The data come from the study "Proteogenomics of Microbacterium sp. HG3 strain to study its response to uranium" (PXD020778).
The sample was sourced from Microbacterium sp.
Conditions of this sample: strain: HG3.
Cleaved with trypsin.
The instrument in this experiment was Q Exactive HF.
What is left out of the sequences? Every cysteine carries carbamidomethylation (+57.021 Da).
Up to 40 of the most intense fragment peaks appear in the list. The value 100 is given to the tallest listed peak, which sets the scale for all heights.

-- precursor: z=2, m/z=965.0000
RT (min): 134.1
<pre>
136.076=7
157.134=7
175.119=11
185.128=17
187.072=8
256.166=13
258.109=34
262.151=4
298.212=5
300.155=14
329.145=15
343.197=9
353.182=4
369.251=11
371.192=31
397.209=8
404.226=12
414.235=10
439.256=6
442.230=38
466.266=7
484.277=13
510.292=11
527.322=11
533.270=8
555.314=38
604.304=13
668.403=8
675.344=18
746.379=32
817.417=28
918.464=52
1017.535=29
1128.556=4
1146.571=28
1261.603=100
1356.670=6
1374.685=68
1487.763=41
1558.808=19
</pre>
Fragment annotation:
y1	175.12
y2	262.15
y4	404.23
y5	533.27
y6	604.30
y7	675.34
y8	746.38
y9	817.42
y10	918.46
y11	1017.54
y12	1146.57
y13	1261.60
y14	1374.69
y15	1487.76
y16	1558.81
b2	187.07
b3	258.11
b4	371.19
b5	442.23
b6	555.31
b7	668.40
y12-18	1128.56
y14-18	1356.67
b4-18	353.18
a4	343.20
a5	414.24
a6	527.32
internal-AL-28	157.13
internal-AL	185.13
internal-ALA	256.17
internal-LAL	298.21
internal-DAL	300.16
internal-ALAL	369.25
Candidate peptides: {"ADALALIDEVTAAAAEAASR": 0.99}
PTMs: none
Chemical formula: C81H137N23O31
Precursor mass error: +0.2 ppm
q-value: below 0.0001
Order taken from the database: A1-D2